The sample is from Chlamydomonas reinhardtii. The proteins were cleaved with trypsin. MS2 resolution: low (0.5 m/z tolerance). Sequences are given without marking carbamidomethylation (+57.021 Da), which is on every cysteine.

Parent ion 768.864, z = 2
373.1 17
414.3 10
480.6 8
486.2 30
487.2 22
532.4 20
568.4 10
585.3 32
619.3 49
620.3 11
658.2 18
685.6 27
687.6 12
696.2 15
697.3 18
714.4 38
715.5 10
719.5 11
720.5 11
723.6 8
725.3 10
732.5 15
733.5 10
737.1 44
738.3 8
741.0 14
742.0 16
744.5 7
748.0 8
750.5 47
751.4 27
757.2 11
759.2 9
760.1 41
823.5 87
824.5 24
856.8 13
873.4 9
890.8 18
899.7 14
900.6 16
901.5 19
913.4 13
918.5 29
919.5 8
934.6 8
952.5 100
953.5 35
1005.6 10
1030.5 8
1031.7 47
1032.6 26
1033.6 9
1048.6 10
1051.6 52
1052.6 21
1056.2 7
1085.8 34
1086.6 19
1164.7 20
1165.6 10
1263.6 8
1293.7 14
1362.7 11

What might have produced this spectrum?
NEELVEGFSEEVR (99%)

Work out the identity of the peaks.
b3 (373.1), b4 (486.2), y4 (532.4), b5-NH3 (568.4), b5 (585.3), y5 (619.3), y5 M+1 (620.3), b6-NH3 (697.3), b6 (714.4), b6 M+1 (715.5), precursor-H2O++ (760.1), y7 (823.5), y7 M+1 (824.5), b8-NH3 (901.5), b8 (918.5), b8 M+1 (919.5), y8 (952.5), y8 M+1 (953.5), b9 (1005.6), y9 (1051.6), y9 M+1 (1052.6), y10 (1164.7), y10 M+1 (1165.6), b11 (1263.6), y11 (1293.7), b12 (1362.7)

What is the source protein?
RRM domain-containing protein (CHLRE_09g395436v5, A0A2K3DEI3), residues 171 to 183.